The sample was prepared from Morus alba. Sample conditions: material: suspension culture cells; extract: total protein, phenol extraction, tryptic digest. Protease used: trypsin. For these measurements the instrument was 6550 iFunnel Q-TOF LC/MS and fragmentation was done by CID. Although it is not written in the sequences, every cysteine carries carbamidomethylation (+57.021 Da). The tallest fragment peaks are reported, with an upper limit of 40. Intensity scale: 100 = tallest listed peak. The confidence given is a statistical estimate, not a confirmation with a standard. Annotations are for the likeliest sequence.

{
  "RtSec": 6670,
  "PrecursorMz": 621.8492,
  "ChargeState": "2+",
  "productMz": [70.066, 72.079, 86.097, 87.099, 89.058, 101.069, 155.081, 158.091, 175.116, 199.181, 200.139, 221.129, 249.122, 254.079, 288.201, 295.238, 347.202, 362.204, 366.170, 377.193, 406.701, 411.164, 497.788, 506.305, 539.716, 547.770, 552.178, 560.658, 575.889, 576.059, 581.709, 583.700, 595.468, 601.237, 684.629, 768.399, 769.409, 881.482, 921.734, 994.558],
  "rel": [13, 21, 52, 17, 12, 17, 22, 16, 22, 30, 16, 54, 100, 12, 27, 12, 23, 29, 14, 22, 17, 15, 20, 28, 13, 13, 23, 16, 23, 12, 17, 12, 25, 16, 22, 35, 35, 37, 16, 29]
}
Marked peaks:
86.097: imm. L/I
158.091: y1-17
175.116: y1
221.129: a2
249.122: b2
288.201: y2
362.204: b3
497.788: y8(2+)
506.305: y4
768.399: y6
881.482: y7
994.558: y8
Candidates:
1. TFLIDFAFLR 0.99
Modified residues: none
Theoretical neutral mass: 1241.6808 Da
Precursor error: +2.4 ppm
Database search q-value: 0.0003
From protein: alpha-mannosidase (L484_008682, W9R0T3)
Observed mass: 1241.684 Da
Order taken from the database: T1-F2, D5-F6, A7-F8